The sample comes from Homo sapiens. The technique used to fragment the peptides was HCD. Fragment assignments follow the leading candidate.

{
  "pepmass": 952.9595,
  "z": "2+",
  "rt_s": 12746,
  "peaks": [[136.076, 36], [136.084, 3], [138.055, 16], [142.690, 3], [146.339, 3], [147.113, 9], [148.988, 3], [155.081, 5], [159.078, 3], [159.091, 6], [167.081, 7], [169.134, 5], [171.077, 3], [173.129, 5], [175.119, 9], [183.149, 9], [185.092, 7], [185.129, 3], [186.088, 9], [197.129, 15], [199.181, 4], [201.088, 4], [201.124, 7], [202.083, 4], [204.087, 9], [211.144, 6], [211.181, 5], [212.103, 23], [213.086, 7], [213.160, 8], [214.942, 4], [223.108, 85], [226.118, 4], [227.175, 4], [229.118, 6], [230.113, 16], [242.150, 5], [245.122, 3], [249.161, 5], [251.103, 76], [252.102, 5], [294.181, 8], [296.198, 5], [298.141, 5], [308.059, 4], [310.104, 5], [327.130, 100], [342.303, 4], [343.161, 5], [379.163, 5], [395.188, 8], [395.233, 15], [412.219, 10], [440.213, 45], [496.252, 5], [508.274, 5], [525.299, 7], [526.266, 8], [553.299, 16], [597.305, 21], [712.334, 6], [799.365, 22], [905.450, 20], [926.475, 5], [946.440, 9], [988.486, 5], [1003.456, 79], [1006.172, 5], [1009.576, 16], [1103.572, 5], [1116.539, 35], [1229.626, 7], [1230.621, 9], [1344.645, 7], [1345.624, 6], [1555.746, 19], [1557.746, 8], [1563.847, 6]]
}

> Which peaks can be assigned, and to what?
147.113 [y1 +K] | 294.181 [y2 +F] | 395.233 [y3 +T] | 526.266 [y4 +M] | 597.305 [y5 +A] | 712.334 [y6 +D] | 799.365 [y7 +S] | 946.440 [y8 +F] | 1003.456 [y9 +G] | 1116.539 [y10 +L] | 1229.626 [y11 +L] | 1344.645 [y12 +D] | 1555.746 [y14 +PN] | 251.103 [b2 +SY] | 223.108 [a2] | 169.134 [VP-CO internal] | 197.129 [VP internal] | 199.181 [LL-CO internal] | 201.124 [DL-CO internal] | 212.103 [PN internal] | 227.175 [LL internal] | 229.118 [DL internal] | 327.130 [PND internal] | 343.161 [NDL internal] | 440.213 [PNDL internal] | 553.299 [PNDLL internal] | 136.076 [imm Y] | 1230.621 [y11 13C]

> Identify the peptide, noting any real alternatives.
1. SYVPNDLLGFSDAMTFK (confident)

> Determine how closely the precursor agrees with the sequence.
Theoretical m/z 952.9586; mass error +1.0 ppm.

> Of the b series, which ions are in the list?
b2.

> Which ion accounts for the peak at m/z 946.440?
You are looking at y8 at m/z 946.440, which corresponds to the last 8 residues (FSDAMTFK), charge 1+.